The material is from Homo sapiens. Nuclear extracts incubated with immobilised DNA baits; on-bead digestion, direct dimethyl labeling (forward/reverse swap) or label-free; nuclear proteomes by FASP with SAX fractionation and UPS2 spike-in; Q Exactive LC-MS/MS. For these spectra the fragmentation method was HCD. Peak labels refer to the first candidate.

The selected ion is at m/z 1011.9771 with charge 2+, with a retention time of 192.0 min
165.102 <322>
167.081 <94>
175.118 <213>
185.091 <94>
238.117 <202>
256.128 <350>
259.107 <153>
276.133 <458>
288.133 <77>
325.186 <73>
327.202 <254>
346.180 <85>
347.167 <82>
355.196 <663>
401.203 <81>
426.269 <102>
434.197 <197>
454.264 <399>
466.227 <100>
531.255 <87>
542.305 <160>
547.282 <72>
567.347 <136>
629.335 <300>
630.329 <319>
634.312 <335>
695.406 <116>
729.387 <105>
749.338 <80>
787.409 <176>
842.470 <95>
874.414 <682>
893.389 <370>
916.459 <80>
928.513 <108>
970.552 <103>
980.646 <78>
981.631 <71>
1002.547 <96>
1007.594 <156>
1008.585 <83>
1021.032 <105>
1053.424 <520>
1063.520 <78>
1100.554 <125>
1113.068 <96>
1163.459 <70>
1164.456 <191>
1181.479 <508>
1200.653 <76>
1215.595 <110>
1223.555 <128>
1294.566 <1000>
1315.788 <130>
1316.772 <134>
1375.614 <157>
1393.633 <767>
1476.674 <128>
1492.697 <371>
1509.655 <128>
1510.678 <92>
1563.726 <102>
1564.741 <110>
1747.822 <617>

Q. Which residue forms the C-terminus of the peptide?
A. Arginine, symbol R.

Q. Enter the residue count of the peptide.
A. 19 residues.

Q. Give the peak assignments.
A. y1 175.12, y3 347.17, y4 434.20, y5 547.28, y6 634.31, y7 749.34, y9 893.39, y10 1053.42, y11 1181.48, y12 1294.57, y13 1393.63, y14 1492.70, y15 1563.73, y17 1747.82, y17^2+ 874.41, b2 276.13, b5 531.26, b6 630.33, b7 729.39, b8 842.47, b14 1476.67, y11-18 1163.46, y11-17 1164.46, y13-18 1375.61, b2-17 259.11, int. PS-18 167.08, int. PS 185.09, int. PSA-18 238.12, int. PSA 256.13, int. PSAV 355.20, int. PSAVV 454.26, int. PSAVVL 567.35, y15 isotope 1564.74

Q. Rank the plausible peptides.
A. FQPSAVVLQC[Carbamidomethyl]GSDSLSGDR
Probability: 99%

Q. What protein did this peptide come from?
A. Histone deacetylase 1 (HDAC1, Q13547), residues 252 to 270.

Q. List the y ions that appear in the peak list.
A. y1, y3, y4, y5, y6, y7, y9, y10, y11, y12, y13, y14, y15 and y17.